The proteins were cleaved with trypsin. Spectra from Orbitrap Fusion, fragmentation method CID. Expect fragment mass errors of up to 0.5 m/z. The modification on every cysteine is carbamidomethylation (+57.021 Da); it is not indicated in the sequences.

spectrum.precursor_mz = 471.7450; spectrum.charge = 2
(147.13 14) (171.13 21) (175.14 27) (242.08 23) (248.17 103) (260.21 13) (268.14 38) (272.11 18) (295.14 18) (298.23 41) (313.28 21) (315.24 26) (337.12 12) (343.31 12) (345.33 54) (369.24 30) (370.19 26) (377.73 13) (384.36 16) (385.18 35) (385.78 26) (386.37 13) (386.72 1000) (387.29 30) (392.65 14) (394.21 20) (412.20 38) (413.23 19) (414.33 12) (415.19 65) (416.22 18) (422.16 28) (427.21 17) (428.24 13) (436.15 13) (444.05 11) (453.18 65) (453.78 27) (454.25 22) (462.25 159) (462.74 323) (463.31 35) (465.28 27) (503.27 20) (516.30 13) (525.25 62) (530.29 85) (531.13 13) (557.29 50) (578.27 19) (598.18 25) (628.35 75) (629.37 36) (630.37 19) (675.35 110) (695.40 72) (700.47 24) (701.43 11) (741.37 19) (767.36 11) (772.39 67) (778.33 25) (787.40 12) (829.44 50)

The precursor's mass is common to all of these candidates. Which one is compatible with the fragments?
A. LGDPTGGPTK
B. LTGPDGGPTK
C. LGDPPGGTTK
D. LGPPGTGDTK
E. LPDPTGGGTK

Option D: LGPPGTGDTK. Matched fragment ions of the b and y series: 10 for A, 9 for B, 9 for C, 12 for D and 6 for E.

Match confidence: 99%
Peak annotations:
248.17  y2 +TK
675.35  y7
772.39  y8 +P
386.72  y8²⁺
829.44  y9 +G
415.19  y9²⁺
171.13  b2 +LG
268.14  b3 +P
422.16  b5 +PG
695.40  b8 +TGD
503.27  y5-H2O
778.33  b9-H2O
462.74  prec-H2O²⁺